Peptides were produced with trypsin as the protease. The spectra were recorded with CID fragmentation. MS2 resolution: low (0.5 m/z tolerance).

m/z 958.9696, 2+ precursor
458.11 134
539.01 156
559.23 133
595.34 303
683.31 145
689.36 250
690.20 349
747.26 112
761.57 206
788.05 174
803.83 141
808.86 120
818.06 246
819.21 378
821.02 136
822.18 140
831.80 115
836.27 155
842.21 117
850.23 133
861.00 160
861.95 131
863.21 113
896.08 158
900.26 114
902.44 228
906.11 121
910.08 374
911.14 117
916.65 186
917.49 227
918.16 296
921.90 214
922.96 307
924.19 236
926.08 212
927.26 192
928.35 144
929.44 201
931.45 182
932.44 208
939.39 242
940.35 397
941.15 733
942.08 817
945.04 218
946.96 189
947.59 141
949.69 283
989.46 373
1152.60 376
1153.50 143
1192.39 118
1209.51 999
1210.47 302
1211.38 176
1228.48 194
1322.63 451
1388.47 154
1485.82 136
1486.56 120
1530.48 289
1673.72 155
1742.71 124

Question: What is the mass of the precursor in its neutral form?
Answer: First m/z − 1.00728, then × 2: 1915.925 Da.

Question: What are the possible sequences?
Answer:
- AAGMTYIGYSNVC[+57.0215]AALVR (99%)

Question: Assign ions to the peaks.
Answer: 458.11 [y4], 689.36 [y6 +C[+57.0215]A], 902.44 [y8 +NV], 989.46 [y9 +S], 1152.60 [y10 +Y], 1209.51 [y11 +G], 1322.63 [y12 +I], 1485.82 [y13 +Y], 595.34 [b6], 1228.48 [b12], 1388.47 [b13 +C[+57.0215]], 1530.48 [b15 +AA], 1742.71 [b17 +LV], 690.20 [b7-H2O], 747.26 [b8-H2O], 1153.50 [y10+i], 1210.47 [y11+i]

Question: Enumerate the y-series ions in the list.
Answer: y4, y6, y8, y9, y10, y11, y12 and y13.

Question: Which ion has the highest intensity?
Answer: m/z 1209.51 = y11; the last 11 residues (GYSNVCAALVR), charge 1+.

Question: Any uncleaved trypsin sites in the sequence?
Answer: Missed sites: 0.

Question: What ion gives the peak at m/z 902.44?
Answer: The signal at m/z 902.44 is annotated y8: the last 8 residues (NVCAALVR), charge 1+.